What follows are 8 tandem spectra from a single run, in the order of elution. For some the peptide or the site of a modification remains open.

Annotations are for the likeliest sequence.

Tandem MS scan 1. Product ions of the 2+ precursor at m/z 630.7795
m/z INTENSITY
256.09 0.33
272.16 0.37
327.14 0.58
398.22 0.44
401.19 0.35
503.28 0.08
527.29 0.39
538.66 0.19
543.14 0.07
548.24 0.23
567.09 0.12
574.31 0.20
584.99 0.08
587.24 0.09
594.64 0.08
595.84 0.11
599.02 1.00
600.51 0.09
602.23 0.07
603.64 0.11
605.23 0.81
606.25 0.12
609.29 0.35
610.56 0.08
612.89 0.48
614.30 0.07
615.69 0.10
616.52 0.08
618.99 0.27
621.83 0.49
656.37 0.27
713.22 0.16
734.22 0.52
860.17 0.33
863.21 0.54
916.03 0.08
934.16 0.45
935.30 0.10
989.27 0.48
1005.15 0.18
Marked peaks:
- 272.16: y2
- 401.19: y3
- 548.24: y4
- 605.23: y5
- 734.22: y6
- 863.21: y7
- 934.16: y8
- 1005.15: y9
- 503.28: y9^2
- 538.66: y10^2
- 574.31: y11^2
- 256.09: b3
- 327.14: b4
- 398.22: b5
- 527.29: b6
- 656.37: b7
- 713.22: b8
- 860.17: b9
- 989.27: b10
- 587.24: y5-H2O
- 621.83: precursor-H2O^2
- 606.25: y5 iso1
- 935.30: y8 iso1
Ranked matches:
  (ac)-AAAAAEEGM(ox)EPR, 0.99
Modifications: acetylation on the N-terminus and oxidation on M9 | Chemical formula: C50H81N15O21S | Calculated monoisotopic mass: 1259.5452 Da | Precursor error: -0.6 ppm | Bond coverage: 10 of 11 | Neutral mass: 1259.544 Da

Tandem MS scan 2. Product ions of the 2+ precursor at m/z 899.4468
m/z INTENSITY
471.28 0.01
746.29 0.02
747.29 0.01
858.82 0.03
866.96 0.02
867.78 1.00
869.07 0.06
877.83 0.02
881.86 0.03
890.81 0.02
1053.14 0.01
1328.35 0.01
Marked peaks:
- 471.28: b3
Ranked matches:
  (tmt)-AGLSTSPSAM(ox)ASTSER, 0.60
Neutral mass: 1796.879 Da

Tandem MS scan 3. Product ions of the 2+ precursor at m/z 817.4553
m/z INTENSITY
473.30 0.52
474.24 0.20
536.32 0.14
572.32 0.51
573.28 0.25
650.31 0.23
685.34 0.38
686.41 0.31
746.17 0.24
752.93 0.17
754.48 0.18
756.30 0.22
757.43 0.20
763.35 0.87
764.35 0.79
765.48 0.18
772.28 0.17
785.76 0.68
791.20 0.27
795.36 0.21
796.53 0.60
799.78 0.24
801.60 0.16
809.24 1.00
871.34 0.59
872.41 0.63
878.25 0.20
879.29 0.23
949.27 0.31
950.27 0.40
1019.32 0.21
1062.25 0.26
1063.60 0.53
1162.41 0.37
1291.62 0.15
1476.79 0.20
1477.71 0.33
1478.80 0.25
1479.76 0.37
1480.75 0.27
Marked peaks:
- 536.32: y2
- 650.31: y3
- 763.35: y4
- 878.25: y5
- 949.27: y6
- 473.30: b2
- 572.32: b3
- 685.34: b4
- 756.30: b5
- 871.34: b6
- 809.24: precursor-NH3^2
- 474.24: b2 iso1
- 573.28: b3 iso1
Ranked matches:
  (tmt)-NEVIADINC(cam)K(tmt), 0.99
Modifications: a TMT 6/10/11-plex tag on the N-terminus, carbamidomethylation on C9 and a TMT 6/10/11-plex tag on K10 | Chemical formula: C64[13C]8H122N16[15N]2O22S | Calculated monoisotopic mass: 1632.8911 Da | Precursor error: +3.0 ppm | Bond coverage: 7 of 9 | Neutral mass: 1632.896 Da

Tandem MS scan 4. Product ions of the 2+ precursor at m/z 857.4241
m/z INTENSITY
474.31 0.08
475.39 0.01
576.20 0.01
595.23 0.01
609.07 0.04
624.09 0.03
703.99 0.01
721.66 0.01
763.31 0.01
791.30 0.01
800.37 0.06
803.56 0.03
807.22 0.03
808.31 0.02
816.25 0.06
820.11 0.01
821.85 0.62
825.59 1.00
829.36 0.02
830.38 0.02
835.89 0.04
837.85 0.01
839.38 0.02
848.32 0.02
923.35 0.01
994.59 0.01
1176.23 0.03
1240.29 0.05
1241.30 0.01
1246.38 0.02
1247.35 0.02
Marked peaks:
- 474.31: y4
- 1240.29: b10
- 475.39: y4 iso1
- 1241.30: b10 iso1
Ranked matches:
  (tmt)-SSTAM(ox)TVMADLGER, 0.35
  (tmt)-SSTAMTVM(ox)ADLGER, 0.25
Neutral mass: 1712.834 Da

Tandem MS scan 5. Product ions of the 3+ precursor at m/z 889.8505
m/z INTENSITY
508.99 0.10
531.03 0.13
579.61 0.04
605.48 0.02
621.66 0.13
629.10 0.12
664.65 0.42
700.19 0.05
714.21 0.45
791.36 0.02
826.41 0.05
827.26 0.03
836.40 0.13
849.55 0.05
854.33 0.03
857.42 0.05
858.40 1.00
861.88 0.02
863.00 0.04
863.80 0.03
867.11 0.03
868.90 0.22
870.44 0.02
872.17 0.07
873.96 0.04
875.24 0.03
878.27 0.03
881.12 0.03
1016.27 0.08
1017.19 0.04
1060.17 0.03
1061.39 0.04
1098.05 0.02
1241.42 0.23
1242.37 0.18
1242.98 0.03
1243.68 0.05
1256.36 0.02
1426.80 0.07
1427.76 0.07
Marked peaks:
- 791.36: y5
- 1016.27: y8
- 508.99: y8^2
- 1241.42: y10
- 621.66: y10^2
- 531.03: b8^2
- 629.10: b10^2
- 664.65: b11^2
- 1426.80: b12
- 714.21: b12^2
- 826.41: b14^2
- 857.42: b6-H2O
- 858.40: b6-NH3
- 1017.19: y8 iso1
- 1242.37: y10 iso1
- 1427.76: b12 iso1
Ranked matches:
  (tmt)-ILQGPHANPVAVPQPGASVQTK(tmt), 0.99
Modifications: a TMT 6/10/11-plex tag on the N-terminus and a TMT 6/10/11-plex tag on K22 | Chemical formula: C114[13C]8H201N31[15N]2O33 | Calculated monoisotopic mass: 2666.5274 Da | Precursor error: +0.9 ppm | Bond coverage: 6 of 21 | Neutral mass: 2666.530 Da

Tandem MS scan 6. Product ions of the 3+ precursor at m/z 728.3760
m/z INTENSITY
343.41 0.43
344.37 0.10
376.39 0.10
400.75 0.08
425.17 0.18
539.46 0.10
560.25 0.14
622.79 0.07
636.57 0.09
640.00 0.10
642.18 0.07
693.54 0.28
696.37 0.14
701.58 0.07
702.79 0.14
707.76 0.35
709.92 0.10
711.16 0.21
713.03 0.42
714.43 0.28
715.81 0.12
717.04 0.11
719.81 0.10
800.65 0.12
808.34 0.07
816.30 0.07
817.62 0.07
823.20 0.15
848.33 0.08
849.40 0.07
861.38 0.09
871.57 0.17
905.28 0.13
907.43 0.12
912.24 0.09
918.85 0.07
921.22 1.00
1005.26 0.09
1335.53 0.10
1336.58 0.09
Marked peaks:
- 343.41: y3
- 539.46: y5
- 376.39: y7^2
- 848.33: y8
- 905.28: y9
- 714.43: b5
- 861.38: b6
- 640.00: b9^2
- 1335.53: b10
- 823.20: b13^2
- 871.57: b14^2
- 921.22: b15^2
- 1005.26: b17^2
- 918.85: y17-H2O^2
- 696.37: b5-H2O
- 707.76: b11-H2O^2
- 912.24: b15-H2O^2
- 425.17: y4-NH3 or y8^2
- 1336.58: b10 iso1
Ranked matches:
  (tmt)-VSAQVFQEC(cam)GPPDPVPAR, 0.90
Modifications: a TMT 6/10/11-plex tag on the N-terminus and carbamidomethylation on C9 | Chemical formula: C93[13C]4H152N25[15N]O29S | Calculated monoisotopic mass: 2182.1044 Da | Precursor error: +0.8 ppm | Bond coverage: 9 of 17 | Neutral mass: 2182.106 Da

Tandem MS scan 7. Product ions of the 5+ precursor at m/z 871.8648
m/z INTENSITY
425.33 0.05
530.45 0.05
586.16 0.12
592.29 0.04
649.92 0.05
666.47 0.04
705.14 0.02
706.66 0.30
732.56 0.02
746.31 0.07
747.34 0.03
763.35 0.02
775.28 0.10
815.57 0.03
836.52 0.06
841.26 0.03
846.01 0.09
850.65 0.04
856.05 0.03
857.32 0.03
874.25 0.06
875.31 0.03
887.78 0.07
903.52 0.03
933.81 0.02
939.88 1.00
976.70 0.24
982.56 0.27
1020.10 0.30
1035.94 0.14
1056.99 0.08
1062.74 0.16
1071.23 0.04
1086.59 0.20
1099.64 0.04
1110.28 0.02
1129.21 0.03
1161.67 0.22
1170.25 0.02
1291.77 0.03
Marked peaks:
- 775.28: y11^2
- 887.78: y13^2
- 1035.94: y16^2
- 1071.23: y17^2
- 939.88: y23^3
- 982.56: y24^3
- 1020.10: y25^3
- 1086.59: y27^3
- 1161.67: y29^3
- 530.45: b3
- 746.31: b5
- 874.25: b6
- 1099.64: b8
- 586.16: b9^2
- 706.66: b11^2
- 1291.77: b22^2
- 857.32: b6-NH3
- 1062.74: y26^3 or y17-NH3^2
- 747.34: b5 iso1
- 875.31: b6 iso1
Ranked matches:
  (tmt)-GQDSEQPQAQLQPEAQLHAPAQPQPQLQLQLQSHK(tmt), 0.90
Modifications: a TMT 6/10/11-plex tag on the N-terminus and a TMT 6/10/11-plex tag on K35 | Chemical formula: C183[13C]8H306N54[15N]2O60 | Calculated monoisotopic mass: 4354.2824 Da | Precursor error: +1.2 ppm | Bond coverage: 12 of 34 | Neutral mass: 4354.288 Da

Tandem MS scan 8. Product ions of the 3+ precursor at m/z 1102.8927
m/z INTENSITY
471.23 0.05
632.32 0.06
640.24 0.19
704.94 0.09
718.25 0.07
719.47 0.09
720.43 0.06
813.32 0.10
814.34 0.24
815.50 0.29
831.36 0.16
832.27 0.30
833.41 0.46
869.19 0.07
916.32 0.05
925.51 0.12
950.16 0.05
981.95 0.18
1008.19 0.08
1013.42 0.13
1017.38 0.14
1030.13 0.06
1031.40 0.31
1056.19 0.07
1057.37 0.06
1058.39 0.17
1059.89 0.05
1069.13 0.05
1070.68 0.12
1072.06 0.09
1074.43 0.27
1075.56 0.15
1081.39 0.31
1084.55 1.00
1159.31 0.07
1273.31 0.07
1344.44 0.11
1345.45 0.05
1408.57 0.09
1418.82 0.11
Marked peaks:
- 471.23: y4
- 1159.31: y10
- 1273.31: y11
- 1344.44: y12
- 950.16: y18^2
- 1072.06: y20^2
- 640.24: b7^2
- 1408.57: b8
- 704.94: b8^2
- 925.51: b13^2
- 981.95: b14^2
- 1017.38: b15^2
- 1074.43: b16^2
- 1418.82: b22^2
- 831.36: b3-H2O
- 832.27: b3-NH3
- 916.32: b13-H2O^2
- 1345.45: y12 iso1
Ranked matches:
  (tmt)-VYK(tmt)EEGDEPGSSLLANSPLM(ox)EDAPQR, 0.90
Modifications: a TMT 6/10/11-plex tag on the N-terminus, a TMT 6/10/11-plex tag on K3 and oxidation on M20 | Chemical formula: C136[13C]8H230N34[15N]2O50S | Calculated monoisotopic mass: 3305.6491 Da | Precursor error: +2.2 ppm | Bond coverage: 8 of 25 | Neutral mass: 3305.656 Da

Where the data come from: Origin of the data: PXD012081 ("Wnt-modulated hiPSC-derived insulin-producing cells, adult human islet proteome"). The analysed material came from Homo sapiens. Experimental condition: run type: fraction series; material: hiPSC-derived pancreatic endocrine cells and adult pancreatic islets (mixed in TMT pool); extract: basic pH reversed-phase peptide fraction. Enzymatic digestion was performed using trypsin. Instrument: Orbitrap Fusion (fragmentation by CID). Fragment m/z values are accurate only to about 0.5.